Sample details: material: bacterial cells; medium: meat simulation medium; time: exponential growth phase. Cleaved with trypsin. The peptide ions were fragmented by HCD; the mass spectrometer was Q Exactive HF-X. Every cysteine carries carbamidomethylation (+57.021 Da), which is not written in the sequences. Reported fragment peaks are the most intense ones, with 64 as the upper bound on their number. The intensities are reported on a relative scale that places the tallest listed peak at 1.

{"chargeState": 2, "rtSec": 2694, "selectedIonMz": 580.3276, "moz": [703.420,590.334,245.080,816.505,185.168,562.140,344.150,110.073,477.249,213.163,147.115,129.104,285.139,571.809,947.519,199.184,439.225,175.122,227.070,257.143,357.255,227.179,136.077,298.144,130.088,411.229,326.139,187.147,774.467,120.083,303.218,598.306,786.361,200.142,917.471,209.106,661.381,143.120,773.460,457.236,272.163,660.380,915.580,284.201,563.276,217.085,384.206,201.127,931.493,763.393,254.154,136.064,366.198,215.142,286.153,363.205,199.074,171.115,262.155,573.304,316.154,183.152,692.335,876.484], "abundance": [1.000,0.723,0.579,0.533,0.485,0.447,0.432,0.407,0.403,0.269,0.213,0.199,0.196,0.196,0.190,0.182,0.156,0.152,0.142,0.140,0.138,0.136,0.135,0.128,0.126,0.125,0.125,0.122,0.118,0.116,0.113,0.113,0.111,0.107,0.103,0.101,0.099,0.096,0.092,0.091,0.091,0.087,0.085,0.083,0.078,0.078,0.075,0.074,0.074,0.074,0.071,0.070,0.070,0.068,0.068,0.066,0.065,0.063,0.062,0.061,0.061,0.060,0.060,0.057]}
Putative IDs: {"EDVILINTSR": "near certain, 99%"}
Bonds covered: 8 of 9; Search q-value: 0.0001; Measured neutral mass: 1158.641 Da
Peaks accounted for: 175.122 -> y1; 185.168 -> VI-CO internal; 199.184 -> IL-CO internal; 213.163 -> VI internal; 217.085 -> a2; 227.070 -> b2-H2O; 227.179 -> IL internal; 245.080 -> b2; 262.155 -> y2; 316.154 -> a3; 326.139 -> b3-H2O; 344.150 -> b3; 363.205 -> y3; 439.225 -> b4-H2O; 457.236 -> b4; 477.249 -> y4; 571.809 -> prec-NH3^2; 573.304 -> y5-NH3; 590.334 -> y5; 703.420 -> y6; 816.505 -> y7; 915.580 -> y8